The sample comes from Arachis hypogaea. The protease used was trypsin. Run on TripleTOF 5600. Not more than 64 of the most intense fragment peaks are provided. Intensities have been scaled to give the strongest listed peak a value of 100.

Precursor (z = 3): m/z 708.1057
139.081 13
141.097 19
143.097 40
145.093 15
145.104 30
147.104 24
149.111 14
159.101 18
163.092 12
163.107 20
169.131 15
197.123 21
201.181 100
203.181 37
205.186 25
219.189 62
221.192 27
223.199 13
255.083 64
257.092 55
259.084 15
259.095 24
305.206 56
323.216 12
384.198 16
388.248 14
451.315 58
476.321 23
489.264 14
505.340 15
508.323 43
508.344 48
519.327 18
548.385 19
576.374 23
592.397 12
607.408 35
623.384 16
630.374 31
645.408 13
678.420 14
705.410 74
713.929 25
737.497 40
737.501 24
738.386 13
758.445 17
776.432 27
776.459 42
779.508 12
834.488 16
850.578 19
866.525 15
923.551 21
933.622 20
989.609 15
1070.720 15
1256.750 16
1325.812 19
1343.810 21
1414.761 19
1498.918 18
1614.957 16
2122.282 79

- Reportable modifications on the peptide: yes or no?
  Yep: an iTRAQ 8-plex tag on the N-terminus, an iTRAQ 8-plex tag on K1 and an iTRAQ 8-plex tag on K12.

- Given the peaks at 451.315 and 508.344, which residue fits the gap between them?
  They sit 57.029 apart, and that matches glycine (G) (residue mass 57.021).

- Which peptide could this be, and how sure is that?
  [+304.2054]-K[+304.2054]ITFTGSTAVGK[+304.2054]
Chance of being right: 99%

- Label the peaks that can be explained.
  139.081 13 ?
141.097 19 ?
143.097 40 ?
145.093 15 ?
145.104 30 ?
147.104 24 ?
149.111 14 ?
159.101 18 ?
163.092 12 ?
163.107 20 ?
169.131 15 ?
197.123 21 ?
201.181 100 ?
203.181 37 ?
205.186 25 ?
219.189 62 ?
221.192 27 ?
223.199 13 ?
255.083 64 ?
257.092 55 ?
259.084 15 ?
259.095 24 ?
305.206 56 ?
323.216 12 ?
384.198 16 ?
388.248 14 ?
451.315 58 y1
476.321 23 b3++
489.264 14 ?
505.340 15 ?
508.323 43 ?
508.344 48 y2
519.327 18 ?
548.385 19 ?
576.374 23 ?
592.397 12 ?
607.408 35 y3
623.384 16 ?
630.374 31 ?
645.408 13 ?
678.420 14 ?
705.410 74 ?
713.929 25 b8-H2O++
737.497 40 ?
737.501 24 b1
738.386 13 ?
758.445 17 b9++
776.432 27 ?
776.459 42 ?
779.508 12 y5
834.488 16 ?
850.578 19 ?
866.525 15 y6
923.551 21 y7
933.622 20 b3-H2O
989.609 15 ?
1070.720 15 ?
1256.750 16 ?
1325.812 19 b7-H2O
1343.810 21 b7
1414.761 19 ?
1498.918 18 ?
1614.957 16 b10
2122.282 79 p

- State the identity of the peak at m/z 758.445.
  m/z 758.445 is due to b9++, that is, the first 9 residues (KITFTGSTA), charge 2+.

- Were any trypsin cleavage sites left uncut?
  Yes: after K1 (1 in all).

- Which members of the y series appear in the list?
  y1, y2, y3, y5, y6 and y7.

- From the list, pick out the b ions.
  b1, b3, b7, b9 and b10.